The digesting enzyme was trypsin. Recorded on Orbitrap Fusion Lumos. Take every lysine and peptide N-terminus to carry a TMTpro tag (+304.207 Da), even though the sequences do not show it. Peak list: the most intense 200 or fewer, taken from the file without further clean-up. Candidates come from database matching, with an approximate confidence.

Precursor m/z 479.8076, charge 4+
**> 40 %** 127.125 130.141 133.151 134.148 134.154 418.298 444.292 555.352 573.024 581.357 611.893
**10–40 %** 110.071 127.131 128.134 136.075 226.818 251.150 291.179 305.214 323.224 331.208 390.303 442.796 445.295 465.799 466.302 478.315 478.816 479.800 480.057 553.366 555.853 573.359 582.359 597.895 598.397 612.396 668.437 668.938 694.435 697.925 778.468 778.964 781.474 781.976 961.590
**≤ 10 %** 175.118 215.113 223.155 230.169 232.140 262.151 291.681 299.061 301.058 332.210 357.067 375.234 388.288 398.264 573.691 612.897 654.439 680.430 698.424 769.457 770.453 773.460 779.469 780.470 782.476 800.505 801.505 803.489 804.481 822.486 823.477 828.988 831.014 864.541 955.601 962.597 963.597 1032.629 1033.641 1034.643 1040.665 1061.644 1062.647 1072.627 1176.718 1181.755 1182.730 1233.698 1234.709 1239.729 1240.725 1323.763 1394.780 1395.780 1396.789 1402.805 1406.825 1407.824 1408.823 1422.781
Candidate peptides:
* FKAPGLLHIVGR (0.99)
Molecular formula: C78[13C]14H152N20[15N]4O19 | Monoisotopic mass: 1915.2017 Da | Matched intensity: 50% | Cleavages seen: 10 of 11 | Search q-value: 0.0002 | Order not shown by the fragments: F1-K2
Fragment assignments: 555.352 (b5²⁺) | 133.151 (reporter) | 127.125 (reporter) | 134.148 (reporter) | 611.893 (b6²⁺) | 134.154 (reporter) | 444.292 (y4) | 130.141 (reporter) | 127.131 (reporter) | 110.071 (imm. H) | 555.853 (b5²⁺ isotope) | 331.208 (y3) | 668.437 (b7²⁺) | 961.590 (y9) | 291.179 (y5²⁺) | 612.396 (b6²⁺ isotope) | 442.796 (b2²⁺) | 305.214 (tag ion) | 668.938 (b7²⁺ isotope) | 251.150 (LH internal) | 128.134 (reporter) | 445.295 (y4 isotope) | 694.435 (y6) | 962.597 (y9 isotope) | 175.118 (y1) | 223.155 (LH-CO internal) | 612.897 (b6²⁺ 2nd isotope) | 291.681 (y5²⁺ isotope) | 232.140 (y2) | 1032.629 (y10) | 332.210 (y3 isotope) | 864.541 (y8) | 963.597 (y9 2nd isotope) | 215.113 (y2-NH3) | 1033.641 (y10 isotope) | 1034.643 (y10 2nd isotope)